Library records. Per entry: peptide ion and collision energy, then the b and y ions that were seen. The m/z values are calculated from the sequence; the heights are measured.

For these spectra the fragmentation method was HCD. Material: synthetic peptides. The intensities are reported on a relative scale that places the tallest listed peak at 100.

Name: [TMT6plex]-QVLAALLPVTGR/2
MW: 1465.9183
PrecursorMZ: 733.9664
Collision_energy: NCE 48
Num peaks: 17
175.119 30 y1+
232.140 10 y2+
333.188 9 y3+
358.229 100 b1+
432.257 2 y4+
457.297 44 b2+
529.309 24 y5+
570.381 29 b3+
641.418 41 b4+
712.456 47 b5+
755.477 3 y7+
825.540 14 b6+
826.515 8 y8+
897.552 7 y9+
938.624 2 b7+
1010.636 6 y10+
1109.704 3 y11+

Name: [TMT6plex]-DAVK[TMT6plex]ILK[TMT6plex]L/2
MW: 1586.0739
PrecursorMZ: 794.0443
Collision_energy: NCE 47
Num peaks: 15
345.197 98 b1+
416.234 100 b2+
436.784 12 b4++
489.360 40 y2+
493.326 3 b5++
515.303 71 b3+
602.444 31 y3+
621.949 5 y7++
715.528 6 y4+
728.497 3 b7++
872.561 57 b4+
985.645 18 b5+
1072.786 3 y5+
1098.729 7 b6+
1242.891 3 y7+

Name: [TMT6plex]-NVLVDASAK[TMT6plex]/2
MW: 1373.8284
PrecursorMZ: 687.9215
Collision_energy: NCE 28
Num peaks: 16
344.213 36 b1+
376.276 25 y1+
443.282 61 b2+
447.313 16 y2+
534.345 18 y3+
556.366 47 b3+
605.382 100 y4+
655.434 38 b4+
720.409 46 y5+
770.461 68 b5+
819.477 26 y6+
841.498 10 b6+
928.530 6 b7+
932.561 29 y7+
999.567 5 b8+
1031.630 9 y8+

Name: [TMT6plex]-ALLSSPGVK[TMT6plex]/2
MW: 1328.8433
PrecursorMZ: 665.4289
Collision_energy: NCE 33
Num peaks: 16
301.207 58 b1+
315.213 2 y4++
376.276 49 y1+
414.291 70 b2+
475.344 5 y2+
527.375 59 b3+
532.366 7 y3+
614.407 39 b4+
629.418 100 y4+
701.440 47 b5+
716.450 34 y5+
803.482 54 y6+
855.514 8 b7+
916.567 26 y7+
954.582 11 b8+
1029.651 17 y8+

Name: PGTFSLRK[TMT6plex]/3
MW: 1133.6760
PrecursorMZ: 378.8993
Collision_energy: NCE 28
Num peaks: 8
155.081 6 b2+
256.129 1 b3+
323.234 1 y3++
366.750 3 y4++
376.276 8 y1+
440.284 8 y5++
490.808 18 y6++
519.319 100 y7++

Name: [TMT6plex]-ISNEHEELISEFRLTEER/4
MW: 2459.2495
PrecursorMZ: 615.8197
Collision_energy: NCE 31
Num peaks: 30
175.119 12 y1+
304.162 24 y2+
343.254 2 b1+
405.719 32 b5++
430.286 2 b2+
470.240 34 b6++
475.756 47 y7++
534.252 5 y4+
534.762 51 b7++
540.278 3 y8++
544.329 12 b3+
591.304 36 b8++
596.636 26 y14+++
605.314 6 b13+++
640.336 30 y10++
647.336 9 y5+
647.846 9 b9++
673.372 66 b4+
676.691 3 b15+++
691.362 5 b10++
696.878 37 y11++
706.675 4 y17+++
719.706 13 b16+++
755.883 4 b11++
761.399 78 y12++
762.720 7 b17+++
810.431 5 b5+
825.920 100 y13++
894.450 13 y14++
1059.509 1 y17++

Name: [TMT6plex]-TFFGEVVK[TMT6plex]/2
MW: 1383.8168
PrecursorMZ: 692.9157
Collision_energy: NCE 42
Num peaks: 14
331.218 20 b1+
376.276 100 y1+
475.344 12 y2+
478.286 65 b2+
574.413 7 y3+
625.355 6 b3+
682.376 4 b4+
703.455 2 y4+
760.477 8 y5+
811.419 13 b5+
907.545 18 y6+
910.487 7 b6+
1009.556 13 b7+
1054.613 2 y7+

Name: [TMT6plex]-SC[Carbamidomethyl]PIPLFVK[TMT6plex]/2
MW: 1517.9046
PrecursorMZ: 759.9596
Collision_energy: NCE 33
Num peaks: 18
317.202 50 b1+
376.276 92 y1+
416.778 6 y5++
473.320 1 y6++
475.344 38 y2+
477.233 100 b2+
574.286 15 b3+
601.862 5 y8++
622.413 29 y3+
687.370 83 b4+
735.497 5 y4+
784.422 1 b5+
832.549 89 y5+
897.507 10 b6+
945.633 3 y6+
1042.686 22 y7+
1143.643 6 b8+
1202.717 5 y8+

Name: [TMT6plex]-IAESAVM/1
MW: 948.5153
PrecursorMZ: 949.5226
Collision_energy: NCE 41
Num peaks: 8
150.058 1 y1+
249.127 2 y2+
343.254 98 b1+
414.291 69 b2+
543.334 95 b3+
630.366 100 b4+
701.403 94 b5+
800.472 30 b6+

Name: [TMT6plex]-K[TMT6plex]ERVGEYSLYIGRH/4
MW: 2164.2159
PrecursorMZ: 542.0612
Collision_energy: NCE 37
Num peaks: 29
156.077 75 y1+
241.645 10 y4++
291.529 5 b3+++
294.218 2 b1++
312.178 3 y2+
323.177 12 y5++
343.559 2 b5+++
358.739 2 b2++
369.199 61 y3+
379.719 3 y6++
386.573 35 b6+++
436.790 2 b3++
440.927 17 b7+++
469.938 62 b8+++
482.283 80 y4+
507.633 31 b9+++
561.987 11 b10+++
579.356 25 b6++
599.682 2 b11+++
618.689 3 b12+++
645.347 69 y5+
660.887 17 b7++
670.723 25 b13+++
704.403 100 b8++
758.431 13 y6+
760.945 60 b9++
842.477 25 b10++
845.463 5 y7+
927.530 4 b12++

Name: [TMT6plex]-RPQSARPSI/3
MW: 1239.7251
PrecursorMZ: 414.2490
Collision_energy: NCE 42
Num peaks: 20
132.102 44 y1+
193.639 47 b1++
219.134 38 y2+
242.166 9 b2++
306.195 22 b3++
316.187 94 y3+
349.711 69 b4++
385.230 84 b5++
386.271 25 b1+
428.238 12 y8++
463.280 6 b6++
472.288 25 y4+
483.324 100 b2+
511.806 3 b7++
543.325 56 y5+
630.357 72 y6+
698.415 6 b4+
758.416 19 y7+
769.452 19 b5+
855.468 44 y8+

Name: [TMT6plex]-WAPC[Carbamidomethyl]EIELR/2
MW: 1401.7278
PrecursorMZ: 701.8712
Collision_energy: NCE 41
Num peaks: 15
175.119 74 y1+
288.203 100 y2+
416.250 75 b1+
417.246 14 y3+
487.287 94 b2+
530.330 29 y4+
659.372 9 y5+
744.370 21 b4+
819.403 15 y6+
873.413 60 b5+
916.456 65 y7+
986.497 16 b6+
987.493 65 y8+
1115.539 16 b7+
1228.623 16 b8+

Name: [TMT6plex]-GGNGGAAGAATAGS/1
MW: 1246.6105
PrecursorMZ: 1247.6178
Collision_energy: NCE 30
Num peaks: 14
287.192 6 b1+
344.213 5 b2+
458.256 29 b3+
515.278 19 b4+
572.299 28 b5+
643.336 74 b6+
714.373 81 b7+
771.395 59 b8+
842.432 100 b9+
913.469 93 b10+
961.433 5 y13+
1014.517 60 b11+
1085.554 50 b12+
1142.575 25 b13+